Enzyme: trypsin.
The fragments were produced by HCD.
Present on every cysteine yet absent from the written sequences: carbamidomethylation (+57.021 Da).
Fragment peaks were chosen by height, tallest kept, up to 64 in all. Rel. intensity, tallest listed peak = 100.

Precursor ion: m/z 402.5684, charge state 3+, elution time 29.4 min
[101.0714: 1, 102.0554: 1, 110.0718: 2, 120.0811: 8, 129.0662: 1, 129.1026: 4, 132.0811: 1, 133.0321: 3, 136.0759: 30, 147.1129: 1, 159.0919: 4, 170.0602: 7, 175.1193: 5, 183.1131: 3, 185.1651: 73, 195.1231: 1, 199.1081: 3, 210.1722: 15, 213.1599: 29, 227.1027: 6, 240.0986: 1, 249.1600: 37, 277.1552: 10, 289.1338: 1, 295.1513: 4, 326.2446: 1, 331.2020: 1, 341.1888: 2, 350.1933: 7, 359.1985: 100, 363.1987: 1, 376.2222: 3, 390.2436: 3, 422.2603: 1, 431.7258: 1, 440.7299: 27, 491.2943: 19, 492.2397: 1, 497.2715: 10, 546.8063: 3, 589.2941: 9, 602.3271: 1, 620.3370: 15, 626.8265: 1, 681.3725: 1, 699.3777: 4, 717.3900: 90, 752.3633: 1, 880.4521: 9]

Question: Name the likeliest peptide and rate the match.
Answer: LVLYPETSRK
P(correct): 99%

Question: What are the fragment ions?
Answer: 102.0554 [imm. E], 129.1026 [y1-H2O], 136.0759 [imm. Y], 147.1129 [y1], 185.1651 [a2], 199.1081 [internal-PE-CO], 213.1599 [b2], 227.1027 [internal-PE], 249.1600 [internal-LY-CO], 277.1552 [internal-LY], 326.2446 [b3], 350.1933 [y6-H2O 2+], 359.1985 [y6 2+], 376.2222 [internal-VLY], 390.2436 [y3], 431.7258 [y7-H2O 2+], 440.7299 [y7 2+], 491.2943 [y4], 497.2715 [y8 2+], 546.8063 [y9 2+], 602.3271 [y5-H2O], 620.3370 [y5], 699.3777 [y6-H2O], 717.3900 [y6], 880.4521 [y7]

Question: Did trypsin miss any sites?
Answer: 1 left uncut: after R9.

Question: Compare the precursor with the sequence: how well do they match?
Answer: Against the calculated m/z of 402.5678, the error is +1.5 ppm.